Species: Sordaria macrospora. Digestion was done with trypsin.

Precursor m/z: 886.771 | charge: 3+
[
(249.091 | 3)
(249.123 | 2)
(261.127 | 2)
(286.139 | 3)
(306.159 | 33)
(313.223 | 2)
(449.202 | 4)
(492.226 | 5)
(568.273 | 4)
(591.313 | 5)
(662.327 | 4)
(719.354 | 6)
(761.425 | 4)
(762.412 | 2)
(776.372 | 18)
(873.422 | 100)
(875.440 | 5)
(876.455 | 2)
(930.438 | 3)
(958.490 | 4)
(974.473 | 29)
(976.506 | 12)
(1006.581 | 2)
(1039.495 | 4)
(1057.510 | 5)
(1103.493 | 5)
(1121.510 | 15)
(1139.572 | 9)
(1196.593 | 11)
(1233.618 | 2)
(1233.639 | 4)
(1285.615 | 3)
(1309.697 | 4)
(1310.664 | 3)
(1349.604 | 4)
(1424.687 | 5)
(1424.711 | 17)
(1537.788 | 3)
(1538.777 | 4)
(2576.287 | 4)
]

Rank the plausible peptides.
KAIYDGLNTYGLDLM[Oxidation]TPGGGIADMR
Posterior probability: 99%

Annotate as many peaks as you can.
y2 at 306.159, y4 at 492.226, y6 at 662.327, y7 at 719.354, y8 at 776.372, y9 at 873.422, y10 at 974.473, y11 at 1121.510, y13 at 1349.604, b3 at 313.223, b5 at 591.313, b7 at 761.425, b9 at 976.506, b10 at 1139.572, b11 at 1196.593, b13 at 1424.711, b14 at 1537.788, y11-CH4SO at 1057.510, y11-H2O at 1103.493, y13-CH4SO at 1285.615, b9-H2O at 958.490, M[Oxidation]T internal at 249.091, LM[Oxidation] internal at 261.127, DGL internal at 286.139, IYDG internal at 449.202

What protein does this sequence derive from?
CCT-beta (SMACR_03648, A0A8S9A137), residues 419 to 443.